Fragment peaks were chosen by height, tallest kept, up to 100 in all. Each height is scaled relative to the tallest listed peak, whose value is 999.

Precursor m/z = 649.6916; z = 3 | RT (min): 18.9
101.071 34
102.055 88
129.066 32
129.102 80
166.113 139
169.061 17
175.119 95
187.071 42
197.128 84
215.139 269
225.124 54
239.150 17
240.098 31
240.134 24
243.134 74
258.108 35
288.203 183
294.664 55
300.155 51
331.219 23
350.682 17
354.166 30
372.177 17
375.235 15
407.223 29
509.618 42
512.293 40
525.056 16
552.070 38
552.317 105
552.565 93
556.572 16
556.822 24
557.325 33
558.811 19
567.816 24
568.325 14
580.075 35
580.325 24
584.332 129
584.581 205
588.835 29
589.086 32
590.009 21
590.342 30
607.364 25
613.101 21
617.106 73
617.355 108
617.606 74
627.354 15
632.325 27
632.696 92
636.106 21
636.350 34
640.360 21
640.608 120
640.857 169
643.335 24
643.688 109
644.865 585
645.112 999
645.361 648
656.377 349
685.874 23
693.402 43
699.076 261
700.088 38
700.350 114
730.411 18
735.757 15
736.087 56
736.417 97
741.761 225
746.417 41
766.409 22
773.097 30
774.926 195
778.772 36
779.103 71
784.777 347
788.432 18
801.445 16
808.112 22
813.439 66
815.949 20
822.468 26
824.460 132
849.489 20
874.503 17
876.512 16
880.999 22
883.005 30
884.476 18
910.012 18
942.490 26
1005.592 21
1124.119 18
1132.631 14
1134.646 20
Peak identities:
y1+	175.119
y2+	288.203
y3+	375.235
y4+	512.293
y5+	643.335
y6+	700.350
y6++	350.682
y7+	813.439
y7++	407.223
y8+	942.490
y13++	746.417
y14++	774.926
y15++	824.460
y16++	880.999
b2+	187.071
b3+	300.155
b10+	1005.592
b11++	567.816
y14-NH3++	766.409
y15-NH3++	815.949
b2-H2O+	169.061
b11-H2O++	558.811
a1+	102.055
prec-H2O+++	643.688
Interpretation: EGLVGPRPAKEIGMHSLR 0.99
PTMs: none
Formula: C84H143N27O24S
Precursor mass error: +0.5 ppm
Share of listed intensity explained: 17%
Bond coverage: 12 of 17
From protein: 4-hydroxy-tetrahydrodipicolinate reductase (dapB, B2UMF1)
Measured neutral mass: 1946.053 Da

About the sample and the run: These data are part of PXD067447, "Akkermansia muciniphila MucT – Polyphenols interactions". Taxon: Akkermansia muciniphila ATCC BAA-835. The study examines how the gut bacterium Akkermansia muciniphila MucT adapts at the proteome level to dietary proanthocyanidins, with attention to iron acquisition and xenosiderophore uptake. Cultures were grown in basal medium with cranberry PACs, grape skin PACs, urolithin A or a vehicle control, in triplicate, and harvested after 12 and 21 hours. Proteolysis: trypsin. The measurements used Orbitrap Exploris 480 as the mass spectrometer and HCD for fragmentation.